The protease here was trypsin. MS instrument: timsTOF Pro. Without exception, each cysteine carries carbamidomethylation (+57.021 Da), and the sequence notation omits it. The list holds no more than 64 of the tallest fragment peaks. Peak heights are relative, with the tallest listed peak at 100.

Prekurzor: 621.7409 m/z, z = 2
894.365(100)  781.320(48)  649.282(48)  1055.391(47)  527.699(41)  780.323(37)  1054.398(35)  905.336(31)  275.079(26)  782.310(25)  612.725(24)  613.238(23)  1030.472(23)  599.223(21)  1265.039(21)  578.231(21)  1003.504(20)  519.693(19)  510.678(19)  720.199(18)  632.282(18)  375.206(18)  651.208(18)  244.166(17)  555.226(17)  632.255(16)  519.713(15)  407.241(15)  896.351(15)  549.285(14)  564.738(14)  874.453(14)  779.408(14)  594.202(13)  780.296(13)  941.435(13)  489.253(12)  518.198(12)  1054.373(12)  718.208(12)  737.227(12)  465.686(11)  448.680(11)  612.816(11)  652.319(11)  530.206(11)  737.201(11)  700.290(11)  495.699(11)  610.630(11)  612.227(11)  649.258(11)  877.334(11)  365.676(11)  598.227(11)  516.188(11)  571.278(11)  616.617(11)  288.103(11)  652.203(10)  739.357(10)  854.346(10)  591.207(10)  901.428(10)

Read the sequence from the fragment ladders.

Given a precursor m/z of 621.7409 and a charge of 2+, the neutral mass equals 1241.467 Da.

The y series is read from the C-terminus and starts from water plus a proton (19.018):
y2 244.166: +225.148 = a gap (could be K + P, in either order)
y3 375.206: +131.040 = M
y4 489.253: +114.047 = N
y5 649.282: +160.029 = C(+57.02)
y6 780.323: +131.041 = M
y7 894.365: +114.042 = N
y8 1054.398: +160.033 = C(+57.02)
Delta (MH+ - last y): 188.08 = a gap (could be G + M, or S + T, in either order)

From these steps alone: [188.08 Da]CNMCNM[225.148 Da].

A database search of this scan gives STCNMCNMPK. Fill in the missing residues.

ST weighs 188.080, for the gap of 188.08.
PK weighs 225.148, for the gap of 225.148.
The whole peptide comes to 1241.466 Da, against 1241.467 measured.

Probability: 0.99
Annotation: 244.166 (y2); 375.206 (y3); 489.253 (y4); 527.699 (y8++); 578.231 (y9++); 594.202 (b5); 632.255 (y5-NH3); 649.282 (y5); 737.201 (b6-NH3); 780.323 (y6); 877.334 (y7-NH3); 894.365 (y7); 1054.398 (y8)